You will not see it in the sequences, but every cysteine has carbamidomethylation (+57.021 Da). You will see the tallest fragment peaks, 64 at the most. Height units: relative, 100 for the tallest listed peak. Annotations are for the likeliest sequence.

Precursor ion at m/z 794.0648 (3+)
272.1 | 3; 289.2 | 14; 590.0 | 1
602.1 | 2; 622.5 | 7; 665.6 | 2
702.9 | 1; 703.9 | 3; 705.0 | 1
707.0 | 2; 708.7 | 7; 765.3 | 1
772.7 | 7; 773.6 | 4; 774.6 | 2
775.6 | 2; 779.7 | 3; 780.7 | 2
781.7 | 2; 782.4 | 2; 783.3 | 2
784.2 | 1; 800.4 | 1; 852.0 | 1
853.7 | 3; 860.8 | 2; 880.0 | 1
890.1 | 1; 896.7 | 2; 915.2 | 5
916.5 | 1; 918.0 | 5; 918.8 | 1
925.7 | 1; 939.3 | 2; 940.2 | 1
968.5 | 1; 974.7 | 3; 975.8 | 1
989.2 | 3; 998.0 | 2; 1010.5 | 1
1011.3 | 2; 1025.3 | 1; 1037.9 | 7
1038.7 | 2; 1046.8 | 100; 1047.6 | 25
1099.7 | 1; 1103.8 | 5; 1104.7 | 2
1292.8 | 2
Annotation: 289.2 -> y2, 974.7 -> y9, 622.5 -> y18+++, 665.6 -> y19+++, 708.7 -> y20+++, 703.9 -> b14++, 1046.8 -> b21++, 1103.8 -> b22++, 272.1 -> y2-NH3, 975.8 -> y9 iso1
Sequences that fit:
1. AGEEEQRPAPAGGRGTLTVVDNR (99%)
Error: -6.9 ppm | Matched intensity: 56%

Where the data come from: Taxonomy: Chlamydomonas reinhardtii. The sample: run type: fraction series; strain: UTEX 2337 (cell wall-less); material: whole cells; extract: nuclear extract (CelLytic PN kit); method: size exclusion fractionation (BioSep-SEC-s4000), Orbitrap Fusion; fraction: 34. The digesting enzyme was trypsin. Fragment tolerance: 0.5 m/z.